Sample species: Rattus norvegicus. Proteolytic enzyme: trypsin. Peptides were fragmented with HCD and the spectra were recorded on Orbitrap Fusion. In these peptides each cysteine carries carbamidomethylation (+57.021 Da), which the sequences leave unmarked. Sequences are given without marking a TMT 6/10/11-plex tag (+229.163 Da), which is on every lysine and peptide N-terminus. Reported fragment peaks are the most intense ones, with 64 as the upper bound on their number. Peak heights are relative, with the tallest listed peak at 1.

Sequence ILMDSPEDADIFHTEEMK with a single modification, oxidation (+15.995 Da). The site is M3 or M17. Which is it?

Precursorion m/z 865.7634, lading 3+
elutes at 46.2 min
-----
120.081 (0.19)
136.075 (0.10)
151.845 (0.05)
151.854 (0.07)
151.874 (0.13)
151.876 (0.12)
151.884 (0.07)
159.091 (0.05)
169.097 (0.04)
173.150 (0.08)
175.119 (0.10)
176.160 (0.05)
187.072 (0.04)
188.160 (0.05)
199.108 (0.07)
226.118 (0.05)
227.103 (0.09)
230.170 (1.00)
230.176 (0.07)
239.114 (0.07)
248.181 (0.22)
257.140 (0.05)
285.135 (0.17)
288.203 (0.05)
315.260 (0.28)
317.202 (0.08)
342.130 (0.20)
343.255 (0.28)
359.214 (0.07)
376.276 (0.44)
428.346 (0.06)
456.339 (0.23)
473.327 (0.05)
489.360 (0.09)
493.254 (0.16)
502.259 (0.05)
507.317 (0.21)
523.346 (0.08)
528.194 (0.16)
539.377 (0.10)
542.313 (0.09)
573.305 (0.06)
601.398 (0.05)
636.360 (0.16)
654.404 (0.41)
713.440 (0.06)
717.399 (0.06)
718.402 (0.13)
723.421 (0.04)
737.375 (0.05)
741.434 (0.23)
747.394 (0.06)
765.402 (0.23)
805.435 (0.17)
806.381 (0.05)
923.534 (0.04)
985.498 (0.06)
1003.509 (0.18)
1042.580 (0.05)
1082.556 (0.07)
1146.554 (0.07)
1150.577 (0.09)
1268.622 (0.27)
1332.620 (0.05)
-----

So it is M3: ILM[Oxidation]DSPEDADIFHTEEMK. For y2+ at 507.317, y4+ at 765.402 and y6+ at 1003.509, M3 gives a match and placement on M17 gives none.

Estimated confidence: confident
Fragment ions: 120.08 [F immonium] | 230.17 [intact tag] | 315.26 [a1+] | 342.13 [int(PED)] | 343.26 [b1+] | 376.28 [y1+] | 428.35 [a2+] | 456.34 [b2+] | 493.25 [y6-H2O++] | 502.26 [y6++] | 507.32 [y2+] | 528.19 [int(PEDAD)] | 539.38 [b3-CH4SO+] | 636.36 [y3+] | 654.40 [b4-CH4SO+] | 718.40 [b4+] | 741.43 [b5-CH4SO+] | 747.39 [y4-H2O+] | 765.40 [y4+] | 805.44 [b5+] | 985.50 [y6-H2O+] | 1003.51 [y6+] | 1082.56 [b8-CH4SO+] | 1146.55 [b8+] | 1150.58 [y7+] | 1268.62 [b10-CH4SO+] | 1332.62 [b10+]